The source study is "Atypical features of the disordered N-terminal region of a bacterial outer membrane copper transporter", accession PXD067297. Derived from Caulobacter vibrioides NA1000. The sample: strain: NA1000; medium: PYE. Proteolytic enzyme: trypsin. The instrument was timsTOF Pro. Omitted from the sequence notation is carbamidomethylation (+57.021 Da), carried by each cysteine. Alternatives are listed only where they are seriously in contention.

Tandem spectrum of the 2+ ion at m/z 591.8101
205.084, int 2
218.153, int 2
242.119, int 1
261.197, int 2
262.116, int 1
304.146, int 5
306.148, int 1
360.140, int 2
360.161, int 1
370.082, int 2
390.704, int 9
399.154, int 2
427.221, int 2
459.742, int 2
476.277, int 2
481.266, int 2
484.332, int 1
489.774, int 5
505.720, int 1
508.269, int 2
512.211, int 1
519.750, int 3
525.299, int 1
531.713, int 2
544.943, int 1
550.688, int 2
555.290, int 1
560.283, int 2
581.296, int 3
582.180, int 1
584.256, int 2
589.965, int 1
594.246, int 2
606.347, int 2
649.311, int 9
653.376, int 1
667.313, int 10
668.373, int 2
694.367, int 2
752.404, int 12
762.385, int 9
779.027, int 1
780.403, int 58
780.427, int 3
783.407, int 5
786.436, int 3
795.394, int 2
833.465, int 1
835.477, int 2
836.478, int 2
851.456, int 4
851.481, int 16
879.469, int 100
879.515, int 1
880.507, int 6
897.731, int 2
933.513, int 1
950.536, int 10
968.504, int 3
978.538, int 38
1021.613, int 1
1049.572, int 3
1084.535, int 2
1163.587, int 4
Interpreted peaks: 205.08 -> y2; 304.15 -> y3; 390.70 -> b6 2+; 481.27 -> b8-NH3 2+; 489.77 -> b8 2+; 525.30 -> b9 2+; 649.31 -> b5-H2O; 667.31 -> b5; 752.40 -> a6; 762.39 -> b6-H2O; 780.40 -> b6; 879.47 -> b7; 950.54 -> a8; 978.54 -> b8; 1049.57 -> b9
Peptide call: RPYYSIVVAD
Confidence: 98%
Modifications: none
Formula: C55H83N13O16
Calculated monoisotopic mass: 1181.6081 Da
Mass error: -2.1 ppm
Share of listed intensity explained: 71%
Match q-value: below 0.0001
Taxon: Caulobacter vibrioides
Neutral mass: 1181.606 Da
Termini: one end was not made by the enzyme
Order taken from the database: R1-S5